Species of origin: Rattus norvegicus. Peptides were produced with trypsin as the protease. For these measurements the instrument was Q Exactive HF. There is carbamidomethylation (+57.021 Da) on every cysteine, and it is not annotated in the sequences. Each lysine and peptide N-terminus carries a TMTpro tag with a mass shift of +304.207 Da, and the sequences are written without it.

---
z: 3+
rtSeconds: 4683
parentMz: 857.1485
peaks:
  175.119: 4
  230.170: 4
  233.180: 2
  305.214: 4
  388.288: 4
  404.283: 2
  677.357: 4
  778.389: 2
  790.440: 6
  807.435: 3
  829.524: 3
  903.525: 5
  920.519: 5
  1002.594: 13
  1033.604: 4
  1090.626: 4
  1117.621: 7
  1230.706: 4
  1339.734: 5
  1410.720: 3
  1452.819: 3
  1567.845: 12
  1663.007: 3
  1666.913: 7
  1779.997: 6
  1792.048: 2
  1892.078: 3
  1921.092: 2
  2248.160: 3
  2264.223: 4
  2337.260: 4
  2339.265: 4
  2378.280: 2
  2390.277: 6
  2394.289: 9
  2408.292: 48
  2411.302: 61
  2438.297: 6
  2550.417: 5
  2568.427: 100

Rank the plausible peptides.
GSAEEEKIDVILSSSQIR
Confidence in the match: 0.99

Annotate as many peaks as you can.
y9 = 1002.594; b9 = 1567.845; b10 = 1666.913; y10 = 1117.621; y7 = 790.440; b11 = 1779.997; b7 = 1339.734; y8 = 903.525; y11 = 1230.706; tag ion = 305.214; y6 = 677.357; y1 = 175.119; b16-18 = 2264.223; b8 = 1452.819; y12 = 1663.007; b5 = 778.389; y13 = 1792.048; b17-17 = 2378.280; y14 = 1921.092